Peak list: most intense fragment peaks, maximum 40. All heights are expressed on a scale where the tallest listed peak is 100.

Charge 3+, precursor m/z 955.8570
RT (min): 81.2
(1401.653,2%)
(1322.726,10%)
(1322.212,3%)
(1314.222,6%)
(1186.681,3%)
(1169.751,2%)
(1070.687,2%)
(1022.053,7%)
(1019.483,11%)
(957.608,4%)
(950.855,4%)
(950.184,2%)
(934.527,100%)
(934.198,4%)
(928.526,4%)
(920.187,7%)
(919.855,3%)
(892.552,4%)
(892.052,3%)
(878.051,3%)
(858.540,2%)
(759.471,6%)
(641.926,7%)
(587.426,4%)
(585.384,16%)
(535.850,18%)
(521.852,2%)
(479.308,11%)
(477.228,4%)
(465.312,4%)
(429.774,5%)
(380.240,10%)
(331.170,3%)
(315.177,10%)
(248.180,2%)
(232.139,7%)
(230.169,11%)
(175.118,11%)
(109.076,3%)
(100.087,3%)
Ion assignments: 175.118 = y1; 230.169 = cleaved tag; 380.240 = b3++; 429.774 = b4++; 479.308 = b5++; 535.850 = b6++; 585.384 = b7++; 587.426 = b1; 641.926 = b8++; 759.471 = b3; 858.540 = b4; 892.052 = b12++; 892.552 = b12++ iso1; 934.527 = p-CH4SO+++; 950.184 = p-NH3+++; 957.608 = b5; 1019.483 = y10-CH4SO; 1070.687 = b6; 1169.751 = b7
Top candidate: [+229.1629]-K[+229.1629]GDVVIVLTGWRPGSGFTNTM[+15.9949]R
Assignment confidence: 90%
Formula: C122[13C]8H211N33[15N]2O35S; Precursor mass error: -8.5 ppm; Cleavages seen: 9 of 21; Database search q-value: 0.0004; Organism: Mus musculus; Order taken from the database: G2-D3, T9-R12, P13-M21

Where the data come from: Taxonomy: Mus musculus. Conditions of this sample: material: CD4+ T cell blasts; extract: streptavidin affinity purification; mixed: p110δ-AviTag vs control pull-down, unstimulated vs TCR-stimulated. The digest was prepared with trypsin. Fragment spectra were generated by HCD and measured on Q Exactive Plus.